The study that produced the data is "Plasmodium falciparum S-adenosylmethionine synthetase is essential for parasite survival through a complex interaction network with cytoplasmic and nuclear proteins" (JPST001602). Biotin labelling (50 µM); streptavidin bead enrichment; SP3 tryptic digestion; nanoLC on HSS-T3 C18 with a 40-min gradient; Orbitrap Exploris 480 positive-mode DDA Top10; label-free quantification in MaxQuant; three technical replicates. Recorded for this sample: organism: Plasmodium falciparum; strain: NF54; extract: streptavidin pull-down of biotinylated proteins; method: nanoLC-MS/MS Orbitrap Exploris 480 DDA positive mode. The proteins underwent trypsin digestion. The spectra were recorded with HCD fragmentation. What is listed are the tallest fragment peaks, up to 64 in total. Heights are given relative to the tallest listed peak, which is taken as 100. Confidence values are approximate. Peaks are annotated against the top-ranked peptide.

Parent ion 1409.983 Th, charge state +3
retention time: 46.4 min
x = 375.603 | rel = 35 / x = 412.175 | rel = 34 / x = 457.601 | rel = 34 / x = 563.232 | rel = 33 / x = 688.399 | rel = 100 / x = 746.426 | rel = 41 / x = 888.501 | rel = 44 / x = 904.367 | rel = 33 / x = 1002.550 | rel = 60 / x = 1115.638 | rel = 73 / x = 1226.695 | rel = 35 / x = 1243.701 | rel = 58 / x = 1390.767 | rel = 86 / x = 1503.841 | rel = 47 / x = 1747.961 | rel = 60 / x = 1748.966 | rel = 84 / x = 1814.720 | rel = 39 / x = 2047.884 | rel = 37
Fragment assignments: y6 (688.399); y8 (888.501); y9 (1002.550); y10 (1115.638); y11 (1243.701); y12 (1390.767); y13 (1503.841); y15 (1747.961); y15 13C (1748.966)
Possible identities: {"YNSNTSPC[+57.0215]EENTSNDFNYTQNPFLFQLNTVSNILNK": "uncertain"}
Neutral mass: 4226.927 Da